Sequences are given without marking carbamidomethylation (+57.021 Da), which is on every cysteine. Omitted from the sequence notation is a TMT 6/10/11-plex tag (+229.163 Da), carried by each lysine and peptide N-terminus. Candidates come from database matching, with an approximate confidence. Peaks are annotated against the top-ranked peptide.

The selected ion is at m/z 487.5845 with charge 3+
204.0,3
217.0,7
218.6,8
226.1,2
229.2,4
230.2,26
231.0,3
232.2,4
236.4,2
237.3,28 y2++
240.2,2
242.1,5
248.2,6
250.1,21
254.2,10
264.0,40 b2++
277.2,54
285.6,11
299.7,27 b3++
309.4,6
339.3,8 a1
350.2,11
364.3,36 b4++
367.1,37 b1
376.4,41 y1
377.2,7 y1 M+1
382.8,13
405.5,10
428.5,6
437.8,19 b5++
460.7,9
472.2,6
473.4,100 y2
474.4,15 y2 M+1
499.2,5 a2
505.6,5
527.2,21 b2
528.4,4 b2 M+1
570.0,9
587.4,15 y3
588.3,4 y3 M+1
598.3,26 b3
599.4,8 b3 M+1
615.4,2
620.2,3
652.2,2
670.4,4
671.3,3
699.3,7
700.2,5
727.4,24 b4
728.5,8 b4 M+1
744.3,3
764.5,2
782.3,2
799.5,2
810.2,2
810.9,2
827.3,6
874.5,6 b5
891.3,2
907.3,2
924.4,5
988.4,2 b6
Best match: HCAEM(+15.99)NPK
Confidence: 99%
Other possibilities: none
Mods: oxidation on M5; Molecular formula: C55[13C]8H103N15[15N]2O18S2; Theoretical neutral mass: 1459.7318 Da; Error: -0.1 ppm; Bond coverage: 7 of 7; Organism: Mus musculus; Precursor neutral mass: 1459.732 Da; Residues whose order the peaks leave open: none

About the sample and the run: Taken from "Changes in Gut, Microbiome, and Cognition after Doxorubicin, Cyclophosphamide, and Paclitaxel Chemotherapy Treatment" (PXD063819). Derived from Mus musculus. Cleavage enzyme: trypsin. Spectra were acquired on Orbitrap Eclipse. Fragment tolerance: 0.5 m/z.